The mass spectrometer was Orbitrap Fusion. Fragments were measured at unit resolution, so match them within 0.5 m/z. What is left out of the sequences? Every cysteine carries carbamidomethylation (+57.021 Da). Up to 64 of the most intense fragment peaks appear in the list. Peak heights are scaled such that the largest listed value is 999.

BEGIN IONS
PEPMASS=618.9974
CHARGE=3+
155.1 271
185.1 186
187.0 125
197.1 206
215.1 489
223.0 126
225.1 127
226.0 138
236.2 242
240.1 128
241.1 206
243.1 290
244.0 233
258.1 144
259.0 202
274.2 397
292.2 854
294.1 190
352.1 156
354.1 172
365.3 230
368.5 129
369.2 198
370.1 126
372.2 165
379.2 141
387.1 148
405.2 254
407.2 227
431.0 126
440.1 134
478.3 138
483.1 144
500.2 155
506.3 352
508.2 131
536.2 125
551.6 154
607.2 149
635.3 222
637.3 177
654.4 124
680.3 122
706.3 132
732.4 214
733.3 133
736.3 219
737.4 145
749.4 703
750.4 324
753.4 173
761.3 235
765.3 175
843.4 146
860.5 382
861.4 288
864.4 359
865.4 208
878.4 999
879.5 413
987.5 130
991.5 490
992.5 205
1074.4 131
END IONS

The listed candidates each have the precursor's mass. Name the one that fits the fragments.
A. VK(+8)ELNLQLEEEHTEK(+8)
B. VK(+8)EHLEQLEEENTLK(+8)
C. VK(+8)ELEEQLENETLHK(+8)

C, that is, VK(+8)ELEEQLENETLHK(+8). The b and y ions that match come to 7 for A, 7 for B and 17 for C.

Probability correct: 99%
Labelled peaks:
155.1  y1
292.2  y2
405.2  y3
506.3  y4
635.3  y5
749.4  y6
991.5  y8
236.2  b2
365.3  b3
478.3  b4
607.2  b5
736.3  b6
864.4  b7
274.2  y2-H2O
732.4  y6-NH3
878.4  y7 or y14 2+
733.3  y6-NH3 isotope
750.4  y6 isotope
865.4  b7 isotope
992.5  y8 isotope